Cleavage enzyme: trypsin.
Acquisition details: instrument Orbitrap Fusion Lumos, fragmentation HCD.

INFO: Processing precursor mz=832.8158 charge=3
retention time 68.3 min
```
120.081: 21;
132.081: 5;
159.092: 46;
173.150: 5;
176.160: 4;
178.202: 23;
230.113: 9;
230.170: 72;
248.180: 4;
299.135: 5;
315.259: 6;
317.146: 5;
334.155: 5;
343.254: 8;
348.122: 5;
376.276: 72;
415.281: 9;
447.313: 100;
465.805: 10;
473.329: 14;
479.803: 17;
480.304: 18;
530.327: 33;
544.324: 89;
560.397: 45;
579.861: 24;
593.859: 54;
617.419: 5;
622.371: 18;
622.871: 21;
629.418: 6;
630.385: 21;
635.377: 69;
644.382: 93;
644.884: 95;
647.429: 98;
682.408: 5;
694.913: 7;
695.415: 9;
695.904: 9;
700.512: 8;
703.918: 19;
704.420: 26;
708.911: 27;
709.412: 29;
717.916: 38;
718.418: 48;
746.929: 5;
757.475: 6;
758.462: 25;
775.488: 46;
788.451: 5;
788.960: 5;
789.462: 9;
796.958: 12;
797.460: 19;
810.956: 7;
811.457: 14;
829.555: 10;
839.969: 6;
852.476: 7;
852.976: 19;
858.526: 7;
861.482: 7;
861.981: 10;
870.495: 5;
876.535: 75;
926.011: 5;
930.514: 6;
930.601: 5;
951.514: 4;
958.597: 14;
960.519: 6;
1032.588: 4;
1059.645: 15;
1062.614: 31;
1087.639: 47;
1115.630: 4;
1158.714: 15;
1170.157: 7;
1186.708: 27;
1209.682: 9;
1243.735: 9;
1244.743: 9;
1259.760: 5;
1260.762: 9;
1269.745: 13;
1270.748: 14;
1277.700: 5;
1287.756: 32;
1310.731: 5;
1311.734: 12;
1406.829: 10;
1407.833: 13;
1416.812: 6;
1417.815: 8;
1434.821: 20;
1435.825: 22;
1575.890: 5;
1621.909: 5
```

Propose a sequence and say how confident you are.
[TMT6plex]-LK[TMT6plex]EEEVTFWTQSLAK[TMT6plex], 99%

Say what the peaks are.
120.081 immonium F
159.092 immonium W
230.113 internal TQ
230.170 whole tag
299.135 internal TQS-H2O
315.259 a1
317.146 internal TQS
334.155 internal FW
343.254 b1
376.276 y1
415.281 b3^2
447.313 y2
479.803 b4^2
480.304 b4^2+i
544.324 b5^2
560.397 y3
593.859 b6^2
629.418 y4-H2O
635.377 b7-H2O^2
644.382 b7^2
644.884 b7^2+i
647.429 y4
700.512 b2
708.911 b8-H2O^2
709.412 b8-H2O^2+i
717.916 b8^2
718.418 b8^2+i
757.475 y5-H2O
758.462 y5-NH3
775.488 y5
810.956 b9^2
829.555 b3
852.476 b10-H2O^2
858.526 y6-H2O
861.482 b10^2
861.981 b10^2+i
876.535 y6
930.601 a4
958.597 b4
960.519 b12-NH3^2
1059.645 a5
1062.614 y7
1087.639 b5
1158.714 a6
1186.708 b6
1209.682 y8
1259.760 a7
1269.745 b7-H2O
1270.748 b7-H2O+i
1287.756 b7
1310.731 y9
1406.829 a8
1407.833 a8+i
1416.812 b8-H2O
1417.815 b8-H2O+i
1434.821 b8
1435.825 b8+i

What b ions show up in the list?
b1, b2, b3, b4, b5, b6, b7, b8, b9 and b10.

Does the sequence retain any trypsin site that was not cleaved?
Yes: after K2 (1 in all).

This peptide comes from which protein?
Carboxylesterase 1F (Ces1f, Q91WU0), residues 537 to 551.